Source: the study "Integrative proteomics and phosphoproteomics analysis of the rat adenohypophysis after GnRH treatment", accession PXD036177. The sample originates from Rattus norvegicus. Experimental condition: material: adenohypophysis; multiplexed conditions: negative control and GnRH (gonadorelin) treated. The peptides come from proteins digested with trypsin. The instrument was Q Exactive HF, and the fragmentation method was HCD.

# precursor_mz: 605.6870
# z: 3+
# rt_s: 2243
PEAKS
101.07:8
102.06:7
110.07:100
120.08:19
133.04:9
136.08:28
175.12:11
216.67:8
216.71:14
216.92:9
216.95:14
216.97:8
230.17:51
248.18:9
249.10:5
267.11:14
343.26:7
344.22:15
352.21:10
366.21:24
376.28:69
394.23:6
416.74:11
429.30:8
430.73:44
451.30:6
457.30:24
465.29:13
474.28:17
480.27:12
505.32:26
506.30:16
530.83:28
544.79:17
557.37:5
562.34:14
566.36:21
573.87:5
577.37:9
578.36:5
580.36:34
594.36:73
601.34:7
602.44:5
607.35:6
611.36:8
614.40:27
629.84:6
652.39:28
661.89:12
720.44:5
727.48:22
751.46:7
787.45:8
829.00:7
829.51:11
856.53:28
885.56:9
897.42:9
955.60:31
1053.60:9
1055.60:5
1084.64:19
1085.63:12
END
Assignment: (+229.16)-NLHHEVELGVLLGR - 0.99
Mods: a TMT 6/10/11-plex tag on the N-terminus
Chemical formula: C78[13C]4H136N23[15N]O22
Precursor error: +1.4 ppm
Explained intensity: 51%
Cleavages seen: 10 of 13
Protein: Oxaloacetate tautomerase FAHD1, mitochondrial (Fahd1, Q6AYQ8)
Location: 64-77
Protein's organism: Rattus norvegicus
Ions assigned: 175.12 -> y1 +R | 557.37 -> y5 | 614.40 -> y6 +G | 727.48 -> y7 +L | 856.53 -> y8 +E | 955.60 -> y9 +V | 1084.64 -> y10 +E | 611.36 -> y11^2 +H | 344.22 -> b1 +(+229.16)-N | 457.30 -> b2 +L | 594.36 -> b3 +H | 366.21 -> b4^2 +H | 430.73 -> b5^2 +E | 480.27 -> b6^2 +V | 544.79 -> b7^2 +E | 629.84 -> b9^2 +LG | 429.30 -> a2 | 566.36 -> a3 | 249.10 -> int(HE-18) | 267.11 -> int(HE) | 102.06 -> imm E | 110.07 -> imm H | 230.17 -> whole tag